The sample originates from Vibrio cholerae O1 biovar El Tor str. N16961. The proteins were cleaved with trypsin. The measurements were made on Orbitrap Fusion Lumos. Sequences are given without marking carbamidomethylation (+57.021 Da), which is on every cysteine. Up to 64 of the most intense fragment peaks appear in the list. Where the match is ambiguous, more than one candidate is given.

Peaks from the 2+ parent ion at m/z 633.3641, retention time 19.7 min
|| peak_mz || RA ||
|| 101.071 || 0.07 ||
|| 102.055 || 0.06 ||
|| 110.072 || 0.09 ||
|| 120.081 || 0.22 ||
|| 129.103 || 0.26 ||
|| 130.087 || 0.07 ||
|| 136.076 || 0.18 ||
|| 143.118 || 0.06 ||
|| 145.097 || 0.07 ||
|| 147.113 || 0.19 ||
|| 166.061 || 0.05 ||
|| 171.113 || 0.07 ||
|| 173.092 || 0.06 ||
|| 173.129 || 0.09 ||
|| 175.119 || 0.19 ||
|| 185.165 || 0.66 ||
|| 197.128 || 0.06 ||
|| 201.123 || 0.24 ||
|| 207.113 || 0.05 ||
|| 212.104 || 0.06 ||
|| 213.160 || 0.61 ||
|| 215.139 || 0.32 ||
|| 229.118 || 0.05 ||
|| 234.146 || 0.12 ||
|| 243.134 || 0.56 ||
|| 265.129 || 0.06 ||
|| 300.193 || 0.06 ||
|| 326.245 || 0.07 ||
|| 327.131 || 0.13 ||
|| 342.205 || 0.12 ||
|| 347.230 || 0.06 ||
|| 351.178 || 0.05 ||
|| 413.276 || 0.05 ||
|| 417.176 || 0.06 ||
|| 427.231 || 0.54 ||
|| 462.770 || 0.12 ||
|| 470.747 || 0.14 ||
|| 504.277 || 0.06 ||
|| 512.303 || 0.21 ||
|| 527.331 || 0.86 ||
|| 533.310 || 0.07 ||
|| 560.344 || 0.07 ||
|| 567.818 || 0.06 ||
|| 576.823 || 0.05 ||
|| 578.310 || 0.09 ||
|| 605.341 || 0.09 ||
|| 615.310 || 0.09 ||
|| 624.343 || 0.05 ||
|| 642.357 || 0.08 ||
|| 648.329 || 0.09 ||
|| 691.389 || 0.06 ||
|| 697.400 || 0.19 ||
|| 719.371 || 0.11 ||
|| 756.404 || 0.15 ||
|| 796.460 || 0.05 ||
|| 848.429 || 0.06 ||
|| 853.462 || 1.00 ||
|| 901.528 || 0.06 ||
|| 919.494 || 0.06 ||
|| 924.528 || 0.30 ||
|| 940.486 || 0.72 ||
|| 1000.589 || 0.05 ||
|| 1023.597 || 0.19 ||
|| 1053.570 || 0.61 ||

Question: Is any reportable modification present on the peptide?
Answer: The answer is no.

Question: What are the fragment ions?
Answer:
- 175.119: y1
- 527.331: y5
- 642.357: y6
- 756.404: y7
- 853.462: y8
- 427.231: y8 2+
- 940.486: y9
- 470.747: y9 2+
- 1053.570: y10
- 576.823: y11 2+
- 213.160: b2
- 326.245: b3
- 413.276: b4
- 624.343: y6-H2O
- 567.818: y11-H2O 2+
- 185.165: a2
- 173.129: IS-CO internal
- 201.123: IS internal
- 212.104: PN internal
- 300.193: VIS internal
- 327.131: PND internal

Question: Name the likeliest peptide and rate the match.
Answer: LVISPNDPAALR
Assignment confidence: 0.99

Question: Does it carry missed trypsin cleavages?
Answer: It has none.

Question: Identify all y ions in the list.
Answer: y1, y5, y6, y7, y8, y9, y10 and y11.